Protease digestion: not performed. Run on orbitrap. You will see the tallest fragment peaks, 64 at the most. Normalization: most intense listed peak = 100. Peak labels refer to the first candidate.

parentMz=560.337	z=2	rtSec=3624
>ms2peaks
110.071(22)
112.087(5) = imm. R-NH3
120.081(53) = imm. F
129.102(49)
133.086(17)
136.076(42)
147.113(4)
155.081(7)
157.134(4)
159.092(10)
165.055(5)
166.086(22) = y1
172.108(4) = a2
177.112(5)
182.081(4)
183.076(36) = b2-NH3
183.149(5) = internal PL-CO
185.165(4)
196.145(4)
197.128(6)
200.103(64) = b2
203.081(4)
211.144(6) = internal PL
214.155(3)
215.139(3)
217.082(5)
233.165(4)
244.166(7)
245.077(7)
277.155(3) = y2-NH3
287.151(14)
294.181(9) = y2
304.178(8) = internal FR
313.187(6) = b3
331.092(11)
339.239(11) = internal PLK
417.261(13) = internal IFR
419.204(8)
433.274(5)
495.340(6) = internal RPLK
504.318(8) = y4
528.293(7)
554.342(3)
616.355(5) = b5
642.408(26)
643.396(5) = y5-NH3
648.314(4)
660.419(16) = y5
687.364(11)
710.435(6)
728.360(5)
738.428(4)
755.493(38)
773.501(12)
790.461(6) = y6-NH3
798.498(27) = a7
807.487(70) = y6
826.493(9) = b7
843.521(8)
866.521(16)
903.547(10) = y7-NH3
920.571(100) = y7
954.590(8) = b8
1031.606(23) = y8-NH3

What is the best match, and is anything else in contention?
AQIFRPLKF
Est. probability: 99%
Also possible: nothing close

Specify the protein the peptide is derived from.
116 kDa U5 small nuclear ribonucleoprotein component (EFTUD2, Q15029), residues 574 to 582.

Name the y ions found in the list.
y1, y2, y4, y5, y6 and y7.

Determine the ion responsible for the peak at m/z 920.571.
The ion at m/z 920.571 is y7, corresponding to the last 7 residues (IFRPLKF), charge 1+.